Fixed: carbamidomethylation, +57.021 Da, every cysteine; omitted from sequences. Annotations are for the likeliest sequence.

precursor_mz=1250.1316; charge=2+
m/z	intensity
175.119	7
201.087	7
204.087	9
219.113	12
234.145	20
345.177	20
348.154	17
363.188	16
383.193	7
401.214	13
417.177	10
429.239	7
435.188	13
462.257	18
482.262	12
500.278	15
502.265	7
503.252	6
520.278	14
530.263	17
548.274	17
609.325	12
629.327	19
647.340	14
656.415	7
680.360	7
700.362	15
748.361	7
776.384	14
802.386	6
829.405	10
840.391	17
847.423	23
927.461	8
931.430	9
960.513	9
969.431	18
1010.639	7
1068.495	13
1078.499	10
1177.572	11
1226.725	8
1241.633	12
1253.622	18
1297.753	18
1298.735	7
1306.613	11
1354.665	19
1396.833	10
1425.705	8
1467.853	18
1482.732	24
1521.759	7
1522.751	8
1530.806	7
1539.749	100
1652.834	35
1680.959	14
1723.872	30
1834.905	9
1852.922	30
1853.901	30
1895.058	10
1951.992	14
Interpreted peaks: {"1539.749": "y15+", "1652.834": "y16+", "1723.872": "y17+", "1852.922": "y18+", "1482.732": "y14+", "847.423": "b8+", "234.145": "y2+", "345.177": "y3-H2O+", "1354.665": "y12+", "629.327": "b6-H2O+", "462.257": "y4+", "1253.622": "y11+", "969.431": "y8+", "840.391": "y7+", "548.274": "b5+", "348.154": "b3+", "530.263": "b5-H2O+", "363.188": "y3+", "776.384": "b7+", "647.340": "b6+", "1951.992": "y19+", "520.278": "a5+", "435.188": "b4+", "1068.495": "y9+", "219.113": "b2+", "609.325": "y5+", "829.405": "b8-H2O+", "417.177": "b4-H2O+", "960.513": "b9+", "1834.905": "y18-H2O+", "1425.705": "y13+", "1522.751": "y15-H2O+ 13C", "201.087": "internal AE", "1521.759": "y15-H2O+", "1530.806": "b16+", "680.360": "y6+"}
Call: FAESLVEAIGGATGKVECAFVESK
Confidence: firm, 99%
Chemical formula: C110H175N27O37S
Theoretical neutral mass: 2498.2363 Da
Precursor mass error: +4.9 ppm
Protein: Malate dehydrogenase (DPMN_015917, A0A9D4S426)
Residues: 258-281
Organism: Dreissena polymorpha

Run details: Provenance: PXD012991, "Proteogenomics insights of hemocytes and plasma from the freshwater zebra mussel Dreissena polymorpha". Source organism: Dreissena polymorpha. The proteins had been digested by trypsin. Spectrometer: Q Exactive.